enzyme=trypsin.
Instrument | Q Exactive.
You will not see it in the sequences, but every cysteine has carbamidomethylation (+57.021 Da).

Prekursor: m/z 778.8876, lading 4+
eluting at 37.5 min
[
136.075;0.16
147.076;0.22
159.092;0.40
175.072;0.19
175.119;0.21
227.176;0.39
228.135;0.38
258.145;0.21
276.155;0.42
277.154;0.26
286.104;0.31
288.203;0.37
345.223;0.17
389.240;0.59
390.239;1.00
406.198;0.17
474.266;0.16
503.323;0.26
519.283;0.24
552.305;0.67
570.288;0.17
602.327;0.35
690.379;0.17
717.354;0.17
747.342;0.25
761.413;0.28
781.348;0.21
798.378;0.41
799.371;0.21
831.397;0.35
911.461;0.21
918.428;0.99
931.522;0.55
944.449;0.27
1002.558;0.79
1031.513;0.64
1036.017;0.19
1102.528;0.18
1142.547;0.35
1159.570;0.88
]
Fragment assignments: y1 +R (175.119), y3 +VA (345.223), y4 +E (474.266), y5 +Q (602.327), y6 +D (717.354), y7 +N (831.397), y8 +S (918.428), y9 +L (1031.513), y10 +Q (1159.570), b8 (944.449), y10-17 (1142.547), b7-18 (798.378), b7-17 (799.371), internal-GSL (258.145), internal-PSGSLQ (570.288), W immonium (159.092)
Suggested sequence: ISWNSEVQVPSGSLQNNIQLSNDQEVAR
Confidence: highly likely
Modified residues: none; Error: -0.3 ppm; Explained intensity: 41%; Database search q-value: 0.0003; Observed mass: 3111.521 Da; Order not shown by the fragments: I1-Q8, V9-I18, V26-A27